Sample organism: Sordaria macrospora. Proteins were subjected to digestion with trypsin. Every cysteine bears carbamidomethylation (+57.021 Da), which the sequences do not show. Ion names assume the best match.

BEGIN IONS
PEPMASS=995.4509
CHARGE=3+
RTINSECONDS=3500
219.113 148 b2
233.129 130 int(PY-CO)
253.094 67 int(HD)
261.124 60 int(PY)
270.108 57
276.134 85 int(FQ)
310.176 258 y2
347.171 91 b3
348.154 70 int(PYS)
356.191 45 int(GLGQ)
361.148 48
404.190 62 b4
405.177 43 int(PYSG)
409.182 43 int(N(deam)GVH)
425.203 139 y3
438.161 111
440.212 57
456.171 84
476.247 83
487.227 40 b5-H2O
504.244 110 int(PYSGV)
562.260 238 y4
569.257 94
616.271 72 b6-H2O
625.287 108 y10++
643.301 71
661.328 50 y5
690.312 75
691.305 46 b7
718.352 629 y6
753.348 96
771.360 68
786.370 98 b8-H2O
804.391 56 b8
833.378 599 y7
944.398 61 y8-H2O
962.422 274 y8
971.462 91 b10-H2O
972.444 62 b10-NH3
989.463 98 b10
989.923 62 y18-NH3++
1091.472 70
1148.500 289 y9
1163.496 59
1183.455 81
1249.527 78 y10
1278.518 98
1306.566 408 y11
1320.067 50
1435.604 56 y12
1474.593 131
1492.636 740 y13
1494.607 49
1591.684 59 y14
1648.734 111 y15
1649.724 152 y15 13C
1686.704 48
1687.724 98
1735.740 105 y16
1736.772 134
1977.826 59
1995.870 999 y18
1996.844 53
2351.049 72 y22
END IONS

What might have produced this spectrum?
{"AFQGTEGLGQPYSGVGEGTWEN(deam)GVHDYK": "confident, 99%"}

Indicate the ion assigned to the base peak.
m/z 1995.870 = y18; the last 18 residues (PYSGVGEGTWENGVHDYK), charge 1+.

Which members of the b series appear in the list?
b2, b3, b4, b7, b8 and b10.

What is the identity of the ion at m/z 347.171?
At m/z 347.171: b3, corresponding to the first 3 residues (AFQ), charge 1+.